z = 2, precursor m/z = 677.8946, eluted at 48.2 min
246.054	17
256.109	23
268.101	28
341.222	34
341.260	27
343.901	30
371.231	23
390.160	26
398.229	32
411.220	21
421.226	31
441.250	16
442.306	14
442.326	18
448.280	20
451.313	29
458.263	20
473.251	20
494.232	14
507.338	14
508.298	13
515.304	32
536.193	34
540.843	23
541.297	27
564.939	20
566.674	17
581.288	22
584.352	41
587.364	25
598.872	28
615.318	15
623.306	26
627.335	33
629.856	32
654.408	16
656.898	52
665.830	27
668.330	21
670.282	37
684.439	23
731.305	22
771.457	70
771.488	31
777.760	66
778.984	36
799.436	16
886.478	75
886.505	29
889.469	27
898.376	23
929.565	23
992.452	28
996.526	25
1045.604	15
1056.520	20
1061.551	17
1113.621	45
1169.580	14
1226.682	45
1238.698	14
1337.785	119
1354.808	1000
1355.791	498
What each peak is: {"y4": 587.36, "y6": 771.46, "y7": 886.48, "y9": 1113.62, "y10": 1226.68, "b8^2": 441.25}
Assignment: KINLDSPLWLR
Posterior probability: 0.90
Precursor mass error: -1.6 ppm
Share of listed intensity explained: 8%
Backbone bonds with an ion: 6 of 10
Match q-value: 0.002
Residues whose order the peaks leave open: N3-L4, S6-P7, W9-R11

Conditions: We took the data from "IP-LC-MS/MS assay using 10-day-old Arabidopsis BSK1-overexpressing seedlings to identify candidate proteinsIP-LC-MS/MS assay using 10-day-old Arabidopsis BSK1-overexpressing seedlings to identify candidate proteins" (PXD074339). Sample origin: Arabidopsis thaliana. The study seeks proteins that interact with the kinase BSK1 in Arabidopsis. Experimental condition: material: seedlings; time: 10 days; extract: anti-GFP immunoprecipitation. The protein sample was treated with trypsin for digestion. The peptide ions were fragmented by CID; the mass spectrometer was timsTOF Pro.